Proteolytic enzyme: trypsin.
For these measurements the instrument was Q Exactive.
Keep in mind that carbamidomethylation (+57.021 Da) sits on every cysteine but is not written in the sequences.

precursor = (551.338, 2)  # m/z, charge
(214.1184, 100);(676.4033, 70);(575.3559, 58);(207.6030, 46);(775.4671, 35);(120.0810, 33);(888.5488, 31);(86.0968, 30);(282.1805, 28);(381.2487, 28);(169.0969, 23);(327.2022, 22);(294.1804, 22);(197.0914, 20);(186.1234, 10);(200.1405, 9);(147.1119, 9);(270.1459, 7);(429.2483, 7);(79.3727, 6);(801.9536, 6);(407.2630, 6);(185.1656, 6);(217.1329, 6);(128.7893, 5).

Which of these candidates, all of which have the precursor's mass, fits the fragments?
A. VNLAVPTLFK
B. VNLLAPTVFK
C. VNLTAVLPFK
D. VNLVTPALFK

D, VNLVTPALFK. Count the b and y ions that match: 7 for A, 6 for B, 6 for C and 9 for D.

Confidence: 0.99
What each peak is:
86.0968 L/I immonium
120.0810 F immonium
147.1119 y1
169.0969 internal PA
186.1234 a2
197.0914 b2-NH3
214.1184 b2
270.1459 internal TPA
282.1805 internal PAL
294.1804 y2
327.2022 b3
407.2630 y3
429.2483 internal PALF
575.3559 y5
676.4033 y6
775.4671 y7
888.5488 y8